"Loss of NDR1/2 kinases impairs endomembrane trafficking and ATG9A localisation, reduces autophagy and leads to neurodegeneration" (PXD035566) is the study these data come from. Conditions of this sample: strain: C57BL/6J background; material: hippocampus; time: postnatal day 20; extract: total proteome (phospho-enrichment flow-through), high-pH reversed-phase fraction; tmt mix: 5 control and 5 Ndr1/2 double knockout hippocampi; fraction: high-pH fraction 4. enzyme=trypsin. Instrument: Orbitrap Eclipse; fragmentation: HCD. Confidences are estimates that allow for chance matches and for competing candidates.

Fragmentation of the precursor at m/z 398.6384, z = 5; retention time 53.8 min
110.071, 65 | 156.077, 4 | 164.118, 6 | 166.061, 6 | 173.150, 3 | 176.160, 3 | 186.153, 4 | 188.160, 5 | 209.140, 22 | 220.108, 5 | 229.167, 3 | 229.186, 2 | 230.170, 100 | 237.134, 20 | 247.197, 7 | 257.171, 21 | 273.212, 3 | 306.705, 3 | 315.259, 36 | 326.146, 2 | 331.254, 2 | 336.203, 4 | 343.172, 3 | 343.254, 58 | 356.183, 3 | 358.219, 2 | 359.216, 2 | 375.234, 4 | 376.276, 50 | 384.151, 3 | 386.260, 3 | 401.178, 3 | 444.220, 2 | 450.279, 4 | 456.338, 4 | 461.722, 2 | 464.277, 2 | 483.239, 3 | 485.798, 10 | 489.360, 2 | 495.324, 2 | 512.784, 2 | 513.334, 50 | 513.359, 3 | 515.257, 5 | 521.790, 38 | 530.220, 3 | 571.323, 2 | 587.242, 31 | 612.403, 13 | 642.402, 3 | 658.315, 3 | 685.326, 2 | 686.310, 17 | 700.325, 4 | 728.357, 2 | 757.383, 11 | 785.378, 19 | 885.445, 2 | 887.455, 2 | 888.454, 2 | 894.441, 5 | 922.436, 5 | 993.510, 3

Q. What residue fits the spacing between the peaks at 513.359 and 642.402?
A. Subtraction gives 129.043, which matches the residue mass of glutamate (E) (129.043).

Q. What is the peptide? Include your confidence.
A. (tmt)-LLGEREDVVHVHK(tmt)
Conf.: very strong

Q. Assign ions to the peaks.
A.
ion	m/z
imm. H	110.071
internal-VH-CO	209.140
intact tag	230.170
internal-VH	237.134
y2²⁺	257.171
y3²⁺	306.705
a1	315.259
internal-VVH	336.203
internal-GER	343.172
b1	343.254
y4²⁺	375.234
y1	376.276
internal-RED	401.178
b2	456.338
b6²⁺	464.277
y2-H2O	495.324
b7-H2O²⁺	512.784
y2	513.334
b3	513.359
b7²⁺	521.790
internal-ERED	530.220
b8²⁺	571.323
y3	612.403
b4	642.402